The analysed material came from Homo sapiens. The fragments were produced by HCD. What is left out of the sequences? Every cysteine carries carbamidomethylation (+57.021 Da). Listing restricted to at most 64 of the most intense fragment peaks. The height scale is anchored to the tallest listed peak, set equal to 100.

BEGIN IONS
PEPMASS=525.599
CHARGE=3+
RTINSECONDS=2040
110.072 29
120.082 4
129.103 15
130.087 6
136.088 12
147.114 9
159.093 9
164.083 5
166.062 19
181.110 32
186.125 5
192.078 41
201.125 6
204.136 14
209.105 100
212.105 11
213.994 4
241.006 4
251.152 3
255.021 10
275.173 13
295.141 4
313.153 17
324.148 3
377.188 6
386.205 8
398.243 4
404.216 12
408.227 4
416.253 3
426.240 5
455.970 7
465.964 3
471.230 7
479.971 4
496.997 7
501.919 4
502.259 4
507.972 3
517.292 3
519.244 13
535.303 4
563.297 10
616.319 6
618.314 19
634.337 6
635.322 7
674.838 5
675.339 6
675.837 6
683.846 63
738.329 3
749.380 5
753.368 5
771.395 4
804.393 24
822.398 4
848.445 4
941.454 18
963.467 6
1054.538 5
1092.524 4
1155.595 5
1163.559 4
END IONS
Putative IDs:
- AHPNTLHWVDEAGK (confidence 99%)
Elemental formula: C70H103N21O21
Monoisotopic mass: 1573.7637 Da
Intensity explained: 73%
Backbone bonds with an ion: 13 of 13
Source protein: Transferrin receptor protein 2 (TFR2, Q9UP52)
Residues: 206-219
Order not fixed by the main ion series: none
Peak assignments: {"immonium H": 110.072, "y1-H2O": 129.103, "y1-NH3": 130.087, "y1": 147.114, "immonium W": 159.093, "a2": 181.110, "y2-H2O": 186.125, "y2": 204.136, "b2": 209.105, "int PN": 212.105, "int LH": 251.152, "y3": 275.173, "int PNT-H2O": 295.141, "int PNT": 313.153, "int HW": 324.148, "b7++": 386.205, "y4": 404.216, "int PNTL": 426.240, "y8++": 471.230, "y13+++": 501.919, "y5": 519.244, "int PNTLH": 563.297, "b6-H2O": 616.319, "y6": 618.314, "b6": 634.337, "y11++": 635.322, "y12-H2O++": 674.838, "y12-NH3++": 675.339, "y12-NH3++ isotope": 675.837, "y12++": 683.846, "int PNTLHW": 749.380, "b7": 771.395, "y7": 804.393, "y8": 941.454, "y9": 1054.538, "y10": 1155.595}